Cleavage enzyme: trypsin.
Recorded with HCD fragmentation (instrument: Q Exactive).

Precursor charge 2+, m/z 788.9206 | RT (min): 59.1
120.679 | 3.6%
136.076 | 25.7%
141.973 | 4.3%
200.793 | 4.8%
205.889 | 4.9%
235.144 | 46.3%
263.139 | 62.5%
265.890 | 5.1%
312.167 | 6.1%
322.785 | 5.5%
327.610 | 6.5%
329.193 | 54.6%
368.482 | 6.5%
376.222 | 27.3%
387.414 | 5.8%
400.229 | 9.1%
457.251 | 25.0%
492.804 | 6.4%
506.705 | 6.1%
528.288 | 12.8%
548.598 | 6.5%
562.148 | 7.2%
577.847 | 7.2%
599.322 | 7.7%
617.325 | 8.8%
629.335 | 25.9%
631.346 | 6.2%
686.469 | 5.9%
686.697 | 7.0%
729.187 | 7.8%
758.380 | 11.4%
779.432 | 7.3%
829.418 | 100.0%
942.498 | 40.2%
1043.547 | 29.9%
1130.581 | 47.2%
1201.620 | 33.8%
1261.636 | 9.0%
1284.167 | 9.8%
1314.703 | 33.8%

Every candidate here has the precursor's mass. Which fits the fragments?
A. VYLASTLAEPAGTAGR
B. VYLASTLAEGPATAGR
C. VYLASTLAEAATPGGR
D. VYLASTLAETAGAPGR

Candidate D. The matched b and y ions number 10 for A, 10 for B, 10 for C and 14 for D.

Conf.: 99%
Explained peaks: 136.076 -> imm(Y); 235.144 -> a2; 263.139 -> b2; 312.167 -> y3-NH3; 329.193 -> y3; 376.222 -> b3; 400.229 -> y4; 457.251 -> y5; 528.288 -> y6; 617.325 -> b6-H2O; 629.335 -> y7; 758.380 -> y8; 829.418 -> y9; 942.498 -> y10; 1043.547 -> y11; 1130.581 -> y12; 1201.620 -> y13; 1314.703 -> y14